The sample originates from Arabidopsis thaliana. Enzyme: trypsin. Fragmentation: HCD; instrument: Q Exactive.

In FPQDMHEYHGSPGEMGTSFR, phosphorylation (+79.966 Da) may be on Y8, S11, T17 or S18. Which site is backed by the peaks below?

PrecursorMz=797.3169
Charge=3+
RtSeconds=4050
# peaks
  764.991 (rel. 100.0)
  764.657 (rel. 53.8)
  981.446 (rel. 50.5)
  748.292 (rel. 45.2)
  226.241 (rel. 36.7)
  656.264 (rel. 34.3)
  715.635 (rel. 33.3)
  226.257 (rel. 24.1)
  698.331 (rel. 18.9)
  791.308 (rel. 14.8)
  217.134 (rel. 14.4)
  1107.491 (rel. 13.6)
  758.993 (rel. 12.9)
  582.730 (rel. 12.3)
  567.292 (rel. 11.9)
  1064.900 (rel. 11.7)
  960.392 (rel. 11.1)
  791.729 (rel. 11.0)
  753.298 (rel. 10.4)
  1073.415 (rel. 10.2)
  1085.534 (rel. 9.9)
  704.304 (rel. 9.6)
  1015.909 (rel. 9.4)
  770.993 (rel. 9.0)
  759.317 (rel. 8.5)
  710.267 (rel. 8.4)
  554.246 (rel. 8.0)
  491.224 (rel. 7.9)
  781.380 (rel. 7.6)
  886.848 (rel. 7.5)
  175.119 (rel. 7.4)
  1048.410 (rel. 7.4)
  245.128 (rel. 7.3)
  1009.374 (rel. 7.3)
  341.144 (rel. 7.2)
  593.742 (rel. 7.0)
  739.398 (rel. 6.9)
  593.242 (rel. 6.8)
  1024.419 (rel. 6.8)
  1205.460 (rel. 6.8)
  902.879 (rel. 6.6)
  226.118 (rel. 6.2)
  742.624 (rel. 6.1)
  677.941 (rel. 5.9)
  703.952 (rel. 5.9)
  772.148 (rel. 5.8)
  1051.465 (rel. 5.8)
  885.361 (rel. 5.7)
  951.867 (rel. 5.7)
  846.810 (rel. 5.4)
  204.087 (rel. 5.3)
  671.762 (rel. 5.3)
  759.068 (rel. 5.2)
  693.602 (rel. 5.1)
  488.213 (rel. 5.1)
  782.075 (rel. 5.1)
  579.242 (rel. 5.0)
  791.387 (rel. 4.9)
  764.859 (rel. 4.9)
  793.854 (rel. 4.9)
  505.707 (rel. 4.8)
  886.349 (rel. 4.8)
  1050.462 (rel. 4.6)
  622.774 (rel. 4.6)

The assignment to S11 agrees with b(9)++ at 593.242, b(8) at 1048.410 and y(11) at 1205.460, while the assignment to Y8 does not. With the modification on S11 there is a fit to y(5) at 567.292, y(6) at 698.331 and y(9) at 981.446; with it on T17 there is not. S11, not S18, is consistent with y(5) at 567.292, y(6) at 698.331 and y(9) at 981.446. S11 carries the modification: FPQDMHEYHGS(ph)PGEMGTSFR.

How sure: confident
Annotation: 764.991 = parent-H3PO4+++ isotope | 764.657 = parent-H3PO4+++ | 981.446 = y(9) | 748.292 = y(19)+++ | 656.264 = b(11)-H3PO4++ | 698.331 = y(6) | 791.308 = parent-H2O+++ | 217.134 = a(2) | 1107.491 = y(11)-H3PO4 | 567.292 = y(5) | 1064.900 = y(18)-NH3++ | 960.392 = y(17)-H3PO4++ | 753.298 = y(13)++ | 1073.415 = y(18)++ | 704.304 = y(13)-H3PO4++ | 554.246 = y(11)-H3PO4++ | 491.224 = y(9)++ | 886.848 = y(15)++ isotope | 175.119 = y(1) | 1048.410 = b(8) | 245.128 = b(2) | 1009.374 = y(17)++ | 341.144 = internal PQD | 593.742 = b(9)++ isotope | 593.242 = b(9)++ | 1024.419 = y(18)-H3PO4++ | 1205.460 = y(11) | 902.879 = y(16)-H3PO4++ | 226.118 = internal PQ | 1051.465 = y(10)-H3PO4 isotope | 885.361 = b(7) | 951.867 = y(16)++ | 846.810 = b(14)++ | 671.762 = y(12)++ | 488.213 = b(4) | 886.349 = y(15)++ | 1050.462 = y(10)-H3PO4 | 622.774 = y(12)-H3PO4++